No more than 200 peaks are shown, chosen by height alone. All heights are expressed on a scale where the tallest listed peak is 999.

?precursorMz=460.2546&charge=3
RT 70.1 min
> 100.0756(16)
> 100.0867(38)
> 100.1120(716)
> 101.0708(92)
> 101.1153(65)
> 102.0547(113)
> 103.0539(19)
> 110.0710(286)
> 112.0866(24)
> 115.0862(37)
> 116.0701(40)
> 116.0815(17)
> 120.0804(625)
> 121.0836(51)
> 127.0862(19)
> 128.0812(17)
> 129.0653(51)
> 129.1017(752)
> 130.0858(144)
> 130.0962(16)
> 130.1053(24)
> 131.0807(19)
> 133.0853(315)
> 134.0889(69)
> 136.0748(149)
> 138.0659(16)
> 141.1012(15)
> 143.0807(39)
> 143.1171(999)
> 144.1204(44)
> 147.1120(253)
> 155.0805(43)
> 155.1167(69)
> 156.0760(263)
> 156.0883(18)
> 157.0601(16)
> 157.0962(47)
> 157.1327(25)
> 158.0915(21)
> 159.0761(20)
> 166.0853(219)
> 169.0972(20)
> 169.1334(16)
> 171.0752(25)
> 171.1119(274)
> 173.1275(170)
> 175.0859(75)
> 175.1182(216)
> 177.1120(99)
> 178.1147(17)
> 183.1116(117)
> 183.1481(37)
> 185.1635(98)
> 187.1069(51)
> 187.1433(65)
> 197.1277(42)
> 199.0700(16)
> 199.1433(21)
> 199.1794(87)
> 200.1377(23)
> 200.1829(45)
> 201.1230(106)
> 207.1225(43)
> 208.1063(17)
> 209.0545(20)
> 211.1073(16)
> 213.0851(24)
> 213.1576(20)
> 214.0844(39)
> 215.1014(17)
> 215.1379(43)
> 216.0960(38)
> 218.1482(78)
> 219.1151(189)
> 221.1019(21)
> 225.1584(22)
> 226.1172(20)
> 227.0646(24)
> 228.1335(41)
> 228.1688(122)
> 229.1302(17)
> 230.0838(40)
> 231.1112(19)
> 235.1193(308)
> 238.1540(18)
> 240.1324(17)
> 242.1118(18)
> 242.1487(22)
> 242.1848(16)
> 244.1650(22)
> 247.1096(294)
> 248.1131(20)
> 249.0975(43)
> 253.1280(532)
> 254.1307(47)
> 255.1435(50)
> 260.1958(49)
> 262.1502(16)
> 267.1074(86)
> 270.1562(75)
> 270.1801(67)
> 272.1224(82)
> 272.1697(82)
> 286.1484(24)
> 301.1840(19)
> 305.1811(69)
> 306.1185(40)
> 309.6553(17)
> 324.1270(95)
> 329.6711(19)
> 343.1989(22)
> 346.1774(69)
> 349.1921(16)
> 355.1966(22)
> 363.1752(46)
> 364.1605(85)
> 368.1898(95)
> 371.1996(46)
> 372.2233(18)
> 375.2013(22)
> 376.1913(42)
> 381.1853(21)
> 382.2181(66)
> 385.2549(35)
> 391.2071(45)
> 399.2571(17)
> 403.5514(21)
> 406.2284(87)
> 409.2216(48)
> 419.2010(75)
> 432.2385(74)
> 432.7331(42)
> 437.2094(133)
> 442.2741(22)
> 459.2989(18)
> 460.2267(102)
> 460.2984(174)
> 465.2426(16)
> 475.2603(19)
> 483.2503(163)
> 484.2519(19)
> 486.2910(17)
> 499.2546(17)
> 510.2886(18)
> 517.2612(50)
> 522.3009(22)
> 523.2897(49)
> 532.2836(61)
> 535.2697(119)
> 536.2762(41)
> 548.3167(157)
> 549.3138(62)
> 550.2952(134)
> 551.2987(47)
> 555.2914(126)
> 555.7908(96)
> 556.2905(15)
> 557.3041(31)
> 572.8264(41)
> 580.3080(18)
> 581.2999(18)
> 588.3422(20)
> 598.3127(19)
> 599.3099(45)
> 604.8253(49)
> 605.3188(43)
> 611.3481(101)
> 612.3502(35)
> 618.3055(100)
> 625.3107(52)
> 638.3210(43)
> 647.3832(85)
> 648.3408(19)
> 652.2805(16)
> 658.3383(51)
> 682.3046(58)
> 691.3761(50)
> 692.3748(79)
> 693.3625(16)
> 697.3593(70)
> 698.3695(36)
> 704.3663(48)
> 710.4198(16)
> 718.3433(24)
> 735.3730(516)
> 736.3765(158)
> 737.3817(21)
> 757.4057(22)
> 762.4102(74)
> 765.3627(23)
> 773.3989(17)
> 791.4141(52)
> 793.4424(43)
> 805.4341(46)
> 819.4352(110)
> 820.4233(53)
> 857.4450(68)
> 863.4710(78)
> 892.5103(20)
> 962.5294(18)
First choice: GLVM[Oxidation]VKPGSIQPH [almost certain]
Modifications: oxidation on M4
Formula: C61H103N17O17S
Error: -1.4 ppm
Explained intensity: 31%
Bonds covered: 10 of 12
Specificity: one end was not made by the enzyme
Order not fixed by the main ion series: G1-L2, S9-I10
Peak assignments:
143.12 → a(2)
253.13 → y(2)
735.37 → y(7)
235.12 → y(2)-H2O
110.07 → imm. H
171.11 → b(2)
156.08 → y(1)
483.25 → PGSIQ internal
736.38 → y(7) M+1
555.29 → y(10)++
555.79 → y(10)++ M+1
368.19 → y(7)++
101.07 → imm. Q
364.16 → y(3)-NH3
863.47 → y(8)
432.24 → y(8)++
346.18 → VM[Oxidation]V internal
270.18 → b(3)
523.29 → y(10)-CH4SO++
604.83 → y(11)++
254.13 → y(2) M+1
363.18 → y(3)-H2O
144.12 → a(2) M+1
638.32 → y(6)
572.83 → y(11)-CH4SO++
718.34 → y(7)-NH3
375.20 → M[Oxidation]VK internal
355.20 → PGSI internal
403.55 → y(11)+++
737.38 → y(7) M+2
381.19 → y(3)
484.25 → PGSIQ internal M+1
962.53 → y(9)
242.11 → PGS internal
580.31 → PGSIQP internal
581.30 → y(5)
138.07 → y(1)-H2O
242.18 → a(3)
556.29 → y(10)++ M+2

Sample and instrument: Derived from Mus musculus. Conditions of this sample: treatment: proximity labeling with Lamp1 bait. The proteins had been digested by trypsin. These are HCD spectra acquired on Q Exactive.